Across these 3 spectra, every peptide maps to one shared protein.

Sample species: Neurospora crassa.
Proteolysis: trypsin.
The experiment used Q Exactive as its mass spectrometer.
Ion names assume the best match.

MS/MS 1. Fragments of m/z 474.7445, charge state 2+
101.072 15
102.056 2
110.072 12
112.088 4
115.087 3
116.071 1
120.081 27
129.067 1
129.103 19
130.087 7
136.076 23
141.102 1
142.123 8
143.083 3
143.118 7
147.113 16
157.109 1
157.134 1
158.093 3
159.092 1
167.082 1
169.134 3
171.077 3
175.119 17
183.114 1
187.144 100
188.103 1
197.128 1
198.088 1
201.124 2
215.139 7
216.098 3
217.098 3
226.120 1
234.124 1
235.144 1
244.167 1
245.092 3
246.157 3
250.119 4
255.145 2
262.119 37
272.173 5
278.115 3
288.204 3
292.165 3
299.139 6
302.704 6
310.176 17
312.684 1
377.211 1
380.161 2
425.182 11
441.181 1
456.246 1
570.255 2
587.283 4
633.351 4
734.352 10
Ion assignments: {"120.08": "Imm-F", "129.10": "y1-18", "130.09": "y1-17", "136.08": "Imm-Y", "147.11": "y1", "187.14": "a2", "197.13": "b2-18", "215.14": "b2", "234.12": "int. FN-28", "250.12": "int. NY-28", "262.12": "int. FN", "278.12": "int. NY", "292.17": "y2-18", "310.18": "y2", "425.18": "int. FNY", "570.26": "y4-17", "587.28": "y4", "734.35": "y5"}
ID: TIFNYYK (confidence 95%)

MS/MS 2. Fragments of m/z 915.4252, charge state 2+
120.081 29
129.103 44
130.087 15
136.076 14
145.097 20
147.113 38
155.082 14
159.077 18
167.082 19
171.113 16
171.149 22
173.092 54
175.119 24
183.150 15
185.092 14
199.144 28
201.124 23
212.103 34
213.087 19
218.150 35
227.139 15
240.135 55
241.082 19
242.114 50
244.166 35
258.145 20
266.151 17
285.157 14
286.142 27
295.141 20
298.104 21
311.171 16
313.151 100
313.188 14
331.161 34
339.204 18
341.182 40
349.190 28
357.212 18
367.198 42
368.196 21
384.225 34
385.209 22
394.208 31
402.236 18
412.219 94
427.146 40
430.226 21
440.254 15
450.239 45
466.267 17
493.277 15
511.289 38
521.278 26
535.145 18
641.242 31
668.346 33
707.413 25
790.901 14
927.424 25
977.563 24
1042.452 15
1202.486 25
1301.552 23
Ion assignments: {"120.08": "Imm-F", "129.10": "y1-18", "130.09": "y1-17", "145.10": "a2", "147.11": "y1", "155.08": "b2-18", "159.08": "int. TG", "171.15": "int. VV-28", "173.09": "b2", "199.14": "int. VV", "201.12": "y2-17", "212.10": "b3-18", "218.15": "y2", "240.14": "int. GTV-18", "258.15": "int. GTV", "313.15": "b4-18", "331.16": "b4", "349.19": "y3", "357.21": "int. GTVV", "402.24": "a5", "412.22": "b5-18", "430.23": "b5", "450.24": "y4", "511.29": "b6-18", "521.28": "y5", "668.35": "y6", "927.42": "y9", "1042.45": "y10", "1202.49": "y11", "1301.55": "y12"}
ID: ATGTVVVC(cam)DSGDFATMAK (confidence 99%)

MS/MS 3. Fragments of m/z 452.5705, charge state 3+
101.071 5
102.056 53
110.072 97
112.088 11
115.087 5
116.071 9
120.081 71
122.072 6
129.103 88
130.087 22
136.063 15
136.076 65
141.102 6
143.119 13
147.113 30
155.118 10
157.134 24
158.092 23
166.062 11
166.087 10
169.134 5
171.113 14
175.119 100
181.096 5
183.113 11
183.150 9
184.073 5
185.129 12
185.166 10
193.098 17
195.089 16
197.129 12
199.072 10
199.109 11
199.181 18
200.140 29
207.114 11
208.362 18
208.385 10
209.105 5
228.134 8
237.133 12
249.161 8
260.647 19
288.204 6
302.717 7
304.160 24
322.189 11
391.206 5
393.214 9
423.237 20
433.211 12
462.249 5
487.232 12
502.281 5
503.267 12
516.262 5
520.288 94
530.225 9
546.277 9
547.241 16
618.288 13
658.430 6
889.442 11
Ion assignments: {"102.06": "Imm-E", "112.09": "Imm-R-17", "120.08": "Imm-F", "136.08": "Imm-Y", "158.09": "y1-17", "175.12": "y1", "260.65": "y4^2", "322.19": "y2", "393.21": "b3", "423.24": "y3", "502.28": "y4-18", "503.27": "y4-17", "520.29": "y4"}
ID: KTYINSEPTFR (confidence 99%)

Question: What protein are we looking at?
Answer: Transaldolase (NCU02136, Q7SE40).

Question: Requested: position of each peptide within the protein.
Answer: ATGTVVVCDSGDFATMAK (10-27), TIFNYYK (209-215), KTYINSEPTFR (277-287).

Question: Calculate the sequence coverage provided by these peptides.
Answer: 11% (36 of 324 residues).